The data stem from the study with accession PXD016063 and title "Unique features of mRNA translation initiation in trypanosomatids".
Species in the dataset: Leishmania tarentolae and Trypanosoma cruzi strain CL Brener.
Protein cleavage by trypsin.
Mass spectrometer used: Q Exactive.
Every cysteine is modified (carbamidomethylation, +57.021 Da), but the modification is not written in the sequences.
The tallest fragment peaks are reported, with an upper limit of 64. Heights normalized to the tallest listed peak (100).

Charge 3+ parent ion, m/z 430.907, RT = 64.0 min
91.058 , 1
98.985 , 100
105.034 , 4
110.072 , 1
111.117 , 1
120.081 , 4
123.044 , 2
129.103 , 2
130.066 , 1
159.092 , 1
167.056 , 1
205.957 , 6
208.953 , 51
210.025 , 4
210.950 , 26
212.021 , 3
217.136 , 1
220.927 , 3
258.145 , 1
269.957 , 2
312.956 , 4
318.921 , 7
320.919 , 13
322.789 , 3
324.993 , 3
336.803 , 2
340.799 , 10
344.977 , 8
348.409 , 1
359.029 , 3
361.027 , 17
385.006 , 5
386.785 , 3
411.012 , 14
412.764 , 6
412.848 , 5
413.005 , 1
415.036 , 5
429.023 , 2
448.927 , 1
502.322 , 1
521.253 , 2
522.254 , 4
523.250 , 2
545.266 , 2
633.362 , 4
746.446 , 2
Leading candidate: KSGGQSIMLIEK
P(correct): 90%
Modifications: none; Molecular formula: C55H99N15O18S; Calculated mass: 1289.7013 Da; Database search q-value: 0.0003; Protein: Eukaryotic translation initiation factor 3 subunit 7-like protein, putative (Tc00.1047053506943.160, Q4DCN0); Observed mass: 1289.699 Da; Order taken from the database: K1-S6, L9-K12
Identified fragments: 502.322 (y4); 633.362 (y5); 746.446 (y6); 545.266 (b6); 129.103 (y1-H2O); 258.145 (y2-H2O); 130.066 (y2-NH3^2)